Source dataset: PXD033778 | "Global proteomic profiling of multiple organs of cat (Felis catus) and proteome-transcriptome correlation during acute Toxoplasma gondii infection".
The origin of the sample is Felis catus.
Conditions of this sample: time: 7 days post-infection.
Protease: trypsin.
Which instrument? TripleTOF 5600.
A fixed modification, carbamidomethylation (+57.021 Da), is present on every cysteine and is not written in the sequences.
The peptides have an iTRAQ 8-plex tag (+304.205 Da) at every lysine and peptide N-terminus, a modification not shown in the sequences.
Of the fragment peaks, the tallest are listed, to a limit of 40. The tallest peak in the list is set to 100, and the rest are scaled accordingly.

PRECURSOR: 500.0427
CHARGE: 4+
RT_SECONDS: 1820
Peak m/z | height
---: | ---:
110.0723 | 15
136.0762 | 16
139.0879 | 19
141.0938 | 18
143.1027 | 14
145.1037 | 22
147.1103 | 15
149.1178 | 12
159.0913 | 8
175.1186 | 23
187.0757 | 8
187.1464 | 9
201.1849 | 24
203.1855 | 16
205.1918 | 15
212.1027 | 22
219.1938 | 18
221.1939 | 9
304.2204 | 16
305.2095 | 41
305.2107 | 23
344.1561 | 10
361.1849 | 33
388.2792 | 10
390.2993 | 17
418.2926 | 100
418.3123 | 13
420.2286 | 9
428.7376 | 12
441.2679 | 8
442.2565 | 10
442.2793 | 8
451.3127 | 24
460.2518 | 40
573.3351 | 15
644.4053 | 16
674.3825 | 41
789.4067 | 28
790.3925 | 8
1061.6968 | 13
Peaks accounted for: 175.1186 y1 | 361.1849 y3 | 460.2518 y4 | 573.3351 y5 | 674.3825 y6 | 789.4067 y7 | 418.2926 b1 | 1061.6968 b4 | 344.1561 y3-NH3 | 390.2993 a1 | 212.1027 internal PN | 644.4053 internal PNK | 305.2107 intact tag
Possible sequences:
1) LPNKFDTLVGER | confident, 99%
Modifications: only the fixed ones | Monoisotopic mass: 1996.1567 Da | Explained intensity: 49% | Order not fixed by the main ion series: P2-K4, G10-E11